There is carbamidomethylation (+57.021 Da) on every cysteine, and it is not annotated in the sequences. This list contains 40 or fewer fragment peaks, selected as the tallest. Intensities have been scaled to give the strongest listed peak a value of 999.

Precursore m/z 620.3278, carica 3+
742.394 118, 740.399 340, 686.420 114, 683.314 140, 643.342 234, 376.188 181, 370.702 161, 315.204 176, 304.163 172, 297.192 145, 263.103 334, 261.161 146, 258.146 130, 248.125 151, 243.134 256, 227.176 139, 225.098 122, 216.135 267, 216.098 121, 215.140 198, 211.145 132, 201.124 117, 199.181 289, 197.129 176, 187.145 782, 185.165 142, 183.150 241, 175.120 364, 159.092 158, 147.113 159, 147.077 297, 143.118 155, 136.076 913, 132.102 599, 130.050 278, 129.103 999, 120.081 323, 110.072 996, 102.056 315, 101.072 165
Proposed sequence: SKVSGLLKPSELEDDEL [high, 90%]
Modified residues: none | Theoretical neutral mass: 1857.9571 Da | Share of listed intensity explained: 17% | Cleavages seen: 4 of 16 | From protein: Exportin-1 (NCU01820, Q7RWC2) | Taxon: Neurospora crassa | Precursor neutral mass: 1857.962 Da
Labelled peaks:
y1	132.102
immonium E	102.056
b2	216.135
y2-H2O	243.134
b3	315.204
b3-H2O	297.192
b14++	742.394

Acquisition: Source organism: Neurospora crassa. The study asks how Neurospora crassa changes protein phosphorylation in the first minutes after sensing plant cell wall-related sugars. Sucrose-grown wild-type mycelium was starved briefly, then shifted for 2 min to D-galacturonic acid plus L-rhamnose, D-glucose, D-xylose, cellobiose or glucomannodextrins, or kept for 1 h without carbon, with 4 biological replicates. Global proteome and IMAC-enriched phosphoproteome were measured label-free. The sample: strain: FGSC 2489; genotype: wild type; medium: Vogel's salts, pre-grown on 2% sucrose; treatment: D-xylose; dose: 2 mM; time: 2 minute. The enzyme used for digestion was trypsin. MS instrument: Q Exactive.